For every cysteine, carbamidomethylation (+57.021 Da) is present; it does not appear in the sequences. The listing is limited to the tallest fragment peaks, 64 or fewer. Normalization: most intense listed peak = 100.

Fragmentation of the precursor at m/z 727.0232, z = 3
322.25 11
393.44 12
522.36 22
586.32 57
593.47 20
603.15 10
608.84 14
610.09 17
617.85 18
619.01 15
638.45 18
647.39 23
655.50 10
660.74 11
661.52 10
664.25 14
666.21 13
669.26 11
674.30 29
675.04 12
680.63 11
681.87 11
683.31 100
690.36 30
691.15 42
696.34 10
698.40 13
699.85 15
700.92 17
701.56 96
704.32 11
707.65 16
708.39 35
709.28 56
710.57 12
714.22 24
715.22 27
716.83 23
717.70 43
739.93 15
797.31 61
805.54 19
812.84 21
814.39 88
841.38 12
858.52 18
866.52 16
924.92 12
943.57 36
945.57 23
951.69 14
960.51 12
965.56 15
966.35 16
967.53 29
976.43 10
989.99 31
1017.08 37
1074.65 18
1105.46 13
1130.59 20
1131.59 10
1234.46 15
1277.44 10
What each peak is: y6 586.32, y7 701.56, y8 814.39, y9 943.57, y10 1074.65, y11 1234.46, y11^2 617.85, y13^2 717.70, y18^2 976.43, b8 858.52, b9 945.57, b10 1105.46, b12^2 683.31, b13^2 739.93, b14^2 797.31, b17^2 924.92, b18^2 960.51, b19^2 1017.08, b8-17 841.38, b18-18^2 951.69
Match: KVTGMNNLSCMEIDPSAALK
Match confidence: 99%
Chemical formula: C90H155N25O31S3
Mass error: -0.2 ppm

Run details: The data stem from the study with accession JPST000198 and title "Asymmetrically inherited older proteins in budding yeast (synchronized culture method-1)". Organism of origin: Saccharomyces cerevisiae. The study looks for older proteins that are asymmetrically kept by budding yeast mother cells during division. Cells were synchronized in G1 with alpha-factor mating pheromone, then grown through one cycle while newly made proteins were labelled with a stable isotope amino acid. Mother and daughter cells were then separated and analysed in three datasets, each split into fractions. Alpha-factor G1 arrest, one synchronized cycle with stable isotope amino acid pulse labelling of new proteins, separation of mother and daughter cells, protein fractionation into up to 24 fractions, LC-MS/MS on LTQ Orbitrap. Sample details: material: mother cells; treatment: alpha-factor synchronization; time: one cell cycle after G1 release; fraction: fraction 10. Digested with trypsin. The peptides were measured on LTQ Orbitrap. Fragments were measured at unit resolution, so match them within 0.5 m/z.